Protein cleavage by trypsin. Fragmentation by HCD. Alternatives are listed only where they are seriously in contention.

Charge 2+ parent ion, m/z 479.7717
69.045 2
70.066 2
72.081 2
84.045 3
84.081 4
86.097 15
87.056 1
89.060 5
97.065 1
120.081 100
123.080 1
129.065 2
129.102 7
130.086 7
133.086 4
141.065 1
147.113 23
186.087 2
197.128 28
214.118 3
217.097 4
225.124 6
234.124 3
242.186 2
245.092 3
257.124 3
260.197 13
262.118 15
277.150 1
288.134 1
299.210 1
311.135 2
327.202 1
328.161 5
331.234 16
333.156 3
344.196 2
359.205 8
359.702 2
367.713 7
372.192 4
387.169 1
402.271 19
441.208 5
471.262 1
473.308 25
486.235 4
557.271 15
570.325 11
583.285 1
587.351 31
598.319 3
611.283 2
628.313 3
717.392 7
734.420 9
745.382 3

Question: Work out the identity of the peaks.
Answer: a1 (84.05), K-NH3 immonium (84.08), L/I immonium (86.10), N immonium (87.06), F immonium (120.08), y1-H2O (129.10), y1-NH3 (130.09), y1 (147.11), internal NA (186.09), a2 (197.13), internal AAA (214.12), b2 (225.12), internal FN-CO (234.12), y2-H2O (242.19), internal NAA (257.12), y2 (260.20), internal FN (262.12), internal AAAL (327.20), internal NAAA (328.16), y3 (331.23), internal FNA (333.16), a3 (344.20), y7²⁺ (367.71), b3 (372.19), y4 (402.27), precursor-NH3²⁺ (471.26), y5 (473.31), b4 (486.24), b5 (557.27), y6-NH3 (570.33), y6 (587.35), b6-NH3 (611.28), b6 (628.31), y7-NH3 (717.39), y7 (734.42)

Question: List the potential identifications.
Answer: (pyro)-QLFNAAALK [0.99]

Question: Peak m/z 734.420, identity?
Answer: It is y7 at m/z 734.420: the last 7 residues (FNAAALK), charge 1+.

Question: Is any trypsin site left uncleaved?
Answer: No, none.